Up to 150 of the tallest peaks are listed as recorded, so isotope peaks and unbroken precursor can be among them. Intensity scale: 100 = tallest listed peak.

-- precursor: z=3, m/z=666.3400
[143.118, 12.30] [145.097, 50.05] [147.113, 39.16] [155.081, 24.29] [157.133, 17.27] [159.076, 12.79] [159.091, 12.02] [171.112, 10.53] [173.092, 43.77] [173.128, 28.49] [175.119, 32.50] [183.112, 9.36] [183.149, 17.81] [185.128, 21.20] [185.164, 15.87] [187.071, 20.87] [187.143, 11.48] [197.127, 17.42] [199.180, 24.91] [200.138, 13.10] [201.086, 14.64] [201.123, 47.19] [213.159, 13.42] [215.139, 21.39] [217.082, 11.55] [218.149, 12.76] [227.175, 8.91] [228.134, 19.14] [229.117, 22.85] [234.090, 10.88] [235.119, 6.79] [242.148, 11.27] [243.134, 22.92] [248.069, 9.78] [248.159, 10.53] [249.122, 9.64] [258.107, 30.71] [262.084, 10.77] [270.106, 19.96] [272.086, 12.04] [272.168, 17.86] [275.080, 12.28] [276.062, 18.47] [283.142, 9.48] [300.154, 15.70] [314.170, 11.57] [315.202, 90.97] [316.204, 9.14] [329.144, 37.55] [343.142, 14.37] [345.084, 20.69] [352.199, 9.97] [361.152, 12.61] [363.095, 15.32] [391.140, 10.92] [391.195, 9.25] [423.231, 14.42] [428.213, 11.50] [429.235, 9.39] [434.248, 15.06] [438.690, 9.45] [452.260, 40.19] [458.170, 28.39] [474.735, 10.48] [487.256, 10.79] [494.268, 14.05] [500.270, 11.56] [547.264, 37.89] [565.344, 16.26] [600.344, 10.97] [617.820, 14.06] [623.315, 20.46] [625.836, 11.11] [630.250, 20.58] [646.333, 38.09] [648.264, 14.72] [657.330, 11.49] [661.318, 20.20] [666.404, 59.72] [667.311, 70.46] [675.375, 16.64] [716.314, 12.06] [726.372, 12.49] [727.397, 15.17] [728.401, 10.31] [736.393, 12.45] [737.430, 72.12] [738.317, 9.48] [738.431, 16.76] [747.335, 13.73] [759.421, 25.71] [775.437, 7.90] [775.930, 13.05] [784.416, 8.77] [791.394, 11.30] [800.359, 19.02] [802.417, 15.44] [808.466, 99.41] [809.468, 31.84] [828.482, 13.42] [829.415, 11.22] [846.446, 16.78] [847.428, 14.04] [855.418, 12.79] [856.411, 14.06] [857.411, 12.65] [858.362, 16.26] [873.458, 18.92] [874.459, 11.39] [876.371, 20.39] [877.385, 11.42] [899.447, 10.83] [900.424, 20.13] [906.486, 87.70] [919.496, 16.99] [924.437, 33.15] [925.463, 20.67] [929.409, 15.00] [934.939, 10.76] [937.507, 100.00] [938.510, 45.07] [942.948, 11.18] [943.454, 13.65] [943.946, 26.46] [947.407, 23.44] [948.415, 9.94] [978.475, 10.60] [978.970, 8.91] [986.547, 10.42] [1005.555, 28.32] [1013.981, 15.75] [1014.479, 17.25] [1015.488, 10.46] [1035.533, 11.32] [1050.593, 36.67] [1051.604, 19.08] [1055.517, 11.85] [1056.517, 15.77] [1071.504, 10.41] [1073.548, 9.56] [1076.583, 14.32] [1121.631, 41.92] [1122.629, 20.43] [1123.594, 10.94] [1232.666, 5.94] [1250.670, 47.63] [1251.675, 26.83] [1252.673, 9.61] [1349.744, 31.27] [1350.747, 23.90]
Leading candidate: ATDC(+57.02)SIVEALEAATLHPAK
ID confidence: 99%
Other candidates: none found
PTMs: carbamidomethylation on C4
Monoisotopic mass: 1995.9935 Da
Backbone bonds with an ion: 14 of 18
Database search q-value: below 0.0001
Species: Nasonia vitripennis
Order not shown by the fragments: A1-T2, D3-C4, S5-I6, A13-T14
Peak identities:
  145.097 a2+
  147.113 y1+
  155.081 b2-H2O+
  157.133 int AL-CO
  173.092 b2+
  185.128 int AL
  185.164 int IV-CO
  187.143 int TL-CO
  197.127 int TL-H2O
  200.138 y2-H2O+
  201.086 int EA
  201.123 y2-NH3+
  213.159 int IV
  215.139 int TL
  217.082 int TD
  218.149 y2+
  229.117 int VE
  235.119 int HP
  243.134 int LE
  248.069 int C(+57.02)S
  270.106 b3-H2O+
  276.062 int DC(+57.02)
  300.154 int VEA
  314.170 int EAL
  315.202 y3+
  316.204 y3+ M+1
  343.142 int C(+57.02)SI-H2O
  345.084 int DC(+57.02)S-H2O
  352.199 int TLH
  361.152 int C(+57.02)SI
  363.095 int DC(+57.02)S
  423.231 int ATLH
  429.235 int SIVE
  434.248 y4-H2O+
  452.260 y4+
  565.344 y5+
  625.836 y12++
  630.250 b6-H2O+
  648.264 b6+
  675.375 y13++
  737.430 y7+
  738.431 y7+ M+1
  747.335 b7+
  775.437 y15++
  808.466 y8+
  809.468 y8+ M+1
  846.446 y16-H2O++
  858.362 b8-H2O+
  876.371 b8+
  919.496 y9-H2O+
  929.409 b9-H2O+
  937.507 y9+
  938.510 y9+ M+1
  947.407 b9+
  948.415 b9+ M+1
  1050.593 y10+
  1051.604 y10+ M+1
  1121.631 y11+
  1122.629 y11+ M+1
  1232.666 y12-H2O+
  1250.670 y12+
  1251.675 y12+ M+1
  1252.673 y12+ M+2
  1349.744 y13+
  1350.747 y13+ M+1

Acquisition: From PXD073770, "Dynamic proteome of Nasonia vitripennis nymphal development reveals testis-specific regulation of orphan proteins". The sample was sourced from Nasonia vitripennis. Protease for the digest: trypsin. Analysis was carried out on Q Exactive HF.